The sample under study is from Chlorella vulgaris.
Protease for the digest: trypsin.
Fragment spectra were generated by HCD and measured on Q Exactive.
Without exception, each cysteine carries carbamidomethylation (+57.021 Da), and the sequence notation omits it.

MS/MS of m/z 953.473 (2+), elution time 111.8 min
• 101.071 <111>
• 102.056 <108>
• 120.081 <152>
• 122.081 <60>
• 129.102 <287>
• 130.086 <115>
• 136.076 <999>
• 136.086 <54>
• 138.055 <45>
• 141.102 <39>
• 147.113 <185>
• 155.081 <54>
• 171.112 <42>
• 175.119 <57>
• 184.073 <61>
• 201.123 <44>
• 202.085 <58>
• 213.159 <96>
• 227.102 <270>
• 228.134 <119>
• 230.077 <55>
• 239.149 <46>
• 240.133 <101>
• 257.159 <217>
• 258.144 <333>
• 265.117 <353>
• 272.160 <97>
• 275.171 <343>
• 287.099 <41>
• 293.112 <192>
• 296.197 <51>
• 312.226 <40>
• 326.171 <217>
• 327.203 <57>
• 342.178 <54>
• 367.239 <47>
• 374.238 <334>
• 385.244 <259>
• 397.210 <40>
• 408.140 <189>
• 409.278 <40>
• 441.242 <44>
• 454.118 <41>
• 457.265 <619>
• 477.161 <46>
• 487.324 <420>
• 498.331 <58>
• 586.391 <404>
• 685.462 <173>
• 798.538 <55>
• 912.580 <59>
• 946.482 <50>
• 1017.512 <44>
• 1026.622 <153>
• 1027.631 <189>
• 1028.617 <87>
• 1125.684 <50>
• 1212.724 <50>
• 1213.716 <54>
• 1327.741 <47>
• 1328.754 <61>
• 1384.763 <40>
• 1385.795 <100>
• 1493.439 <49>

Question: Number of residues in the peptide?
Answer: It has 17 residues.

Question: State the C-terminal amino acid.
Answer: Lysine (K)

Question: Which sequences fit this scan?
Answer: YEDNGDSVNNLVVLVQK - very likely

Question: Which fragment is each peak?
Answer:
ion	m/z
y_1	147.11
y_2	275.17
y_3	374.24
y_4	487.32
y_5	586.39
y_6	685.46
y_7	798.54
y_8	912.58
y_9	1026.62
y_10	1125.68
y_11	1212.72
y_12	1327.74
y_13	1384.76
b_2	293.11
b_3	408.14
y_1-H2O	129.10
y_1-NH3	130.09
y_2-H2O	257.16
y_2-NH3	258.14
a_2	265.12
LV internal	213.16
NL internal	228.13
DN internal	230.08
DNG internal	287.10
LVV internal	312.23
NLV internal	327.20
NNL internal	342.18
VNNL internal	441.24
imm Q	101.07
imm E	102.06
imm Y	136.08
y_9 isotope	1027.63
y_12 isotope	1328.75

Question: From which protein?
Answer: PsbP C-terminal domain-containing protein (D9Q98_003781, A0A9D4YXG9), residues 110 to 126.

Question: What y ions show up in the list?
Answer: y1, y2, y3, y4, y5, y6, y7, y8, y9, y10, y11, y12 and y13.

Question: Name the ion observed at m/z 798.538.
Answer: Ion y_7 is the peak at m/z 798.538: the last 7 residues (LVVLVQK), charge 1+.

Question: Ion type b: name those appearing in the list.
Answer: b2 and b3.